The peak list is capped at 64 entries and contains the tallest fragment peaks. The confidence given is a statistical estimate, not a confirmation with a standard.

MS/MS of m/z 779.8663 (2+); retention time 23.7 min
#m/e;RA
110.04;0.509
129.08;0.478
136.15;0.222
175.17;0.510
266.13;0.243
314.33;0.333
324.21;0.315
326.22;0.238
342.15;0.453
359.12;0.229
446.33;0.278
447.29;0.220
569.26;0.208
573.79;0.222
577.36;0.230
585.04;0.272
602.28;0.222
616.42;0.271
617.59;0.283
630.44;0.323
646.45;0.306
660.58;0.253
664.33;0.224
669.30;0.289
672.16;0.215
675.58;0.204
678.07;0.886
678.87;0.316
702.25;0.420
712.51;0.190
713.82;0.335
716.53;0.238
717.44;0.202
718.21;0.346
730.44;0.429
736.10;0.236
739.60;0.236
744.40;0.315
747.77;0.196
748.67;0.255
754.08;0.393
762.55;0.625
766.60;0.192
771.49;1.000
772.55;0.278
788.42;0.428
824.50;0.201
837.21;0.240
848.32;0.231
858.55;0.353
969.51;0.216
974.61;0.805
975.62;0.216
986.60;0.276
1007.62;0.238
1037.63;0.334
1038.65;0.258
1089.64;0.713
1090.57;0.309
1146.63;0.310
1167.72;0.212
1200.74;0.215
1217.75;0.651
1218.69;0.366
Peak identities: 175.17 y1 +R, 646.45 y6, 788.42 y8 +AA, 974.61 y10 +GE, 1089.64 y11 +D, 1217.75 y12 +Q, 678.07 y13^2 +H, 342.15 b3 +GFH, 1200.74 y12-NH3, 324.21 b3-H2O, 824.50 b8-H2O, 1167.72 b12-NH3, 314.33 a3, 110.04 imm(H), 975.62 y10+i, 1090.57 y11+i, 1218.69 y12+i
Best candidate: GFHQDGEAAGLTAER [0.99]
Precursor error: +0.6 ppm
Intensity explained: 35%
Bond coverage: 7 of 14
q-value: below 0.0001
Source protein: Uncharacterized protein (TGME49_300030, S8EQ41)
Taxon: Toxoplasma gondii
Neutral mass: 1557.718 Da

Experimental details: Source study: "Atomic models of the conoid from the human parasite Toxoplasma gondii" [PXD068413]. The sample under study is from Toxoplasma gondii. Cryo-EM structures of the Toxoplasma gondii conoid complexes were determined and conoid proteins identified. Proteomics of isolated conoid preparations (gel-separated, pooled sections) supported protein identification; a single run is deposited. Proteins were subjected to digestion with trypsin. The instrument was Orbitrap Eclipse. Low-resolution MS/MS; allow 0.5 m/z on fragment masses.